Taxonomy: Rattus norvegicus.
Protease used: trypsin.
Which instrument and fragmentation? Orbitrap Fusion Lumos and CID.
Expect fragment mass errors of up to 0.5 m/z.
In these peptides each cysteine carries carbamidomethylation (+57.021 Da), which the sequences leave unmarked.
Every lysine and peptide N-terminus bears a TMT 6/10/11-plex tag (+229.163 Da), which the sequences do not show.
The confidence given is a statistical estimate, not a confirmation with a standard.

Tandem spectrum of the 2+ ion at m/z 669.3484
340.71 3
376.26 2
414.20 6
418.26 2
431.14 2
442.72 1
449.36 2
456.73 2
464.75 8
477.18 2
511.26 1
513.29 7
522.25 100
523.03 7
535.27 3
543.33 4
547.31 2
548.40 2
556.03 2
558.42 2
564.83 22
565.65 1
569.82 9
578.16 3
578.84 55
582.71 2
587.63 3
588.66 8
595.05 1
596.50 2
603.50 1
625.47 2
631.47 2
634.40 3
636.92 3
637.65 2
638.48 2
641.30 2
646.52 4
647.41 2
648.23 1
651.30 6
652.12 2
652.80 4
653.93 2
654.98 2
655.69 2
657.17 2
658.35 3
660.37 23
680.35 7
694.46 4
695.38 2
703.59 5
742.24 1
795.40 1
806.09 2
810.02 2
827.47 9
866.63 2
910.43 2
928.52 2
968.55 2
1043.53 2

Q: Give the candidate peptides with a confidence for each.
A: ALEHFTDLY (confidence 99%)

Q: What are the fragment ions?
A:
| m/z | ion |
|---|---|
| 522.25 | b7^2+ |
| 543.33 | b3 |
| 569.82 | b8-H2O^2+ |
| 578.84 | b8^2+ |
| 658.35 | y5 |
| 660.37 | parent-H2O^2+ |
| 680.35 | b4 |
| 827.47 | b5 |
| 1043.53 | b7 |

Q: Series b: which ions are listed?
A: b3, b4, b5, b7 and b8.